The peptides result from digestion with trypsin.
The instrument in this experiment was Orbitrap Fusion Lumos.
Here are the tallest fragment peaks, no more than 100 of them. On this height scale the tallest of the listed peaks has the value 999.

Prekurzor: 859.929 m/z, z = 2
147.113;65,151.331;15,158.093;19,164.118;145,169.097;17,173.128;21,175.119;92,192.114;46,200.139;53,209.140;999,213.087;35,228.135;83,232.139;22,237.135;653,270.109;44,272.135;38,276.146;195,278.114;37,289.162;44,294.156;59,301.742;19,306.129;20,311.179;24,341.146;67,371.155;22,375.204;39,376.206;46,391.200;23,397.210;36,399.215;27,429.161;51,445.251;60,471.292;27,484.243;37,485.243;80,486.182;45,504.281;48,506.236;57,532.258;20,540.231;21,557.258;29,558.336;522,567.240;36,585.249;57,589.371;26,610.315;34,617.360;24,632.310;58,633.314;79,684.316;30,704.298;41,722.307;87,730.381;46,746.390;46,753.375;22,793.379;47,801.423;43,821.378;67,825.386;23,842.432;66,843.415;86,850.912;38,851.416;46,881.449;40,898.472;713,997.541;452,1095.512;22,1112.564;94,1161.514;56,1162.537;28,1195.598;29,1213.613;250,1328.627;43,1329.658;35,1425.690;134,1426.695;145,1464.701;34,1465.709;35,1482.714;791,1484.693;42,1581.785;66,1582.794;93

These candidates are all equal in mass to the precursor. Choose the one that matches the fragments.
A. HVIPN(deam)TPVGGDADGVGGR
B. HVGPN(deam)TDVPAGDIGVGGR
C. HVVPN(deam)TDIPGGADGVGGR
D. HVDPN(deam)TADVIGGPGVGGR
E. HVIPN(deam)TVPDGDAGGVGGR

Candidate B: HVGPN(deam)TDVPAGDIGVGGR. Ion types: b and y; matched: 7 for A, 21 for B, 7 for C, 8 for D and 7 for E.

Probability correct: 0.99
Explained peaks: 175.119 y1, 232.139 y2, 289.162 y3, 445.251 y5, 558.336 y6, 730.381 y8, 801.423 y9, 898.472 y10, 997.541 y11, 1112.564 y12, 1213.613 y13, 1328.627 y14, 1425.690 y15, 1482.714 y16, 1581.785 y17, 237.135 b2, 294.156 b3, 506.236 b5, 722.307 b7, 821.378 b8, 1161.514 b12, 158.093 y1-NH3, 272.135 y3-NH3, 881.449 y10-NH3, 1195.598 y13-H2O, 1464.701 y16-H2O, 1465.709 y16-NH3, 276.146 b3-H2O, 704.298 b7-H2O, 209.140 a2, 793.379 a8, 850.912 prec-H2O++, 851.416 prec-NH3++, 169.097 internal PA, 213.087 internal PN(deam), 270.109 internal GPN(deam), 341.146 internal PAGD, 371.155 internal GPN(deam)T, 429.161 internal PN(deam)TD, 1426.695 y15 isotope, 1582.794 y17 isotope